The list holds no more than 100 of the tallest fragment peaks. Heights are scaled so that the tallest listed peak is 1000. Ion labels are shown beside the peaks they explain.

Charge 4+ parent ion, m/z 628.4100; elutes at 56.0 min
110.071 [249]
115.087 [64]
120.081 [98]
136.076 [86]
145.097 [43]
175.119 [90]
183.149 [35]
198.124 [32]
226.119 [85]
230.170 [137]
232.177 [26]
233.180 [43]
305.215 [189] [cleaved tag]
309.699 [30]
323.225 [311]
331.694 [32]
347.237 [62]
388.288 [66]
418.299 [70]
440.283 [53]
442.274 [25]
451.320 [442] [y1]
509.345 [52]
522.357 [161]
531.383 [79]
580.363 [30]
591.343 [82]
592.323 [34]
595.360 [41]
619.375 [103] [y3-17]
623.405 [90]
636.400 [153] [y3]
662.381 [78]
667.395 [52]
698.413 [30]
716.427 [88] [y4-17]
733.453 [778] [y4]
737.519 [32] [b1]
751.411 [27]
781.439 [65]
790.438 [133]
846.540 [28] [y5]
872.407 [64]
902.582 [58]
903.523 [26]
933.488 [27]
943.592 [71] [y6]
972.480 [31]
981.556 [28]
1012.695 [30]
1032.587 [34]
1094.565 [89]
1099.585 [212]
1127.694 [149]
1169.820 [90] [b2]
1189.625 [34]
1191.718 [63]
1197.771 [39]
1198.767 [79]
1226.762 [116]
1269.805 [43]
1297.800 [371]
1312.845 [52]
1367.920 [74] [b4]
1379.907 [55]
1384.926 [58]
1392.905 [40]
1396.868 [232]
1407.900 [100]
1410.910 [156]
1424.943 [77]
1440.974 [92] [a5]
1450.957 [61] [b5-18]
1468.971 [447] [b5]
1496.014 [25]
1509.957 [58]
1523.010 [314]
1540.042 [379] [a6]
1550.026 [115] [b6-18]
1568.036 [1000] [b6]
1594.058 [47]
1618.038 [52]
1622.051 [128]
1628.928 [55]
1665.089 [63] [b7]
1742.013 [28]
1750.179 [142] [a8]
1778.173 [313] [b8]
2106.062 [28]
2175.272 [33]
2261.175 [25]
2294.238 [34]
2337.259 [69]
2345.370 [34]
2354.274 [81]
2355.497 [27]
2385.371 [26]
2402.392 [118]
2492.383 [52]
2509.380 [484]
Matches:
#1 [+304.2071]-K[+304.2071]K[+304.2071]PTTVPLPQGK[+304.2071] | 0.99
PTMs: a TMTpro tag on the N-terminus, a TMTpro tag on K1, a TMTpro tag on K2 and a TMTpro tag on K12
Elemental formula: C91[13C]28H204N20[15N]8O28
Precursor error: +0.3 ppm
Bond coverage: 9 of 11
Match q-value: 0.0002
Protein match: SEC63 homolog, protein translocation regulator (Sec63, A0A8I5ZYJ9)
Neutral mass: 2509.611 Da
Order taken from the database: P3-T4, Q10-G11

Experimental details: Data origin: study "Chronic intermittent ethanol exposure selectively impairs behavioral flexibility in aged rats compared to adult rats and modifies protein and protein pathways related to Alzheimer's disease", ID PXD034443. The sample was obtained from Rattus norvegicus. Experimental condition: material: hippocampus; time: young adult (8 weeks old at start); tmt mix: ethanol gavage and water gavage rats; fraction: 2. The protease here was trypsin. Spectra from Q Exactive HF.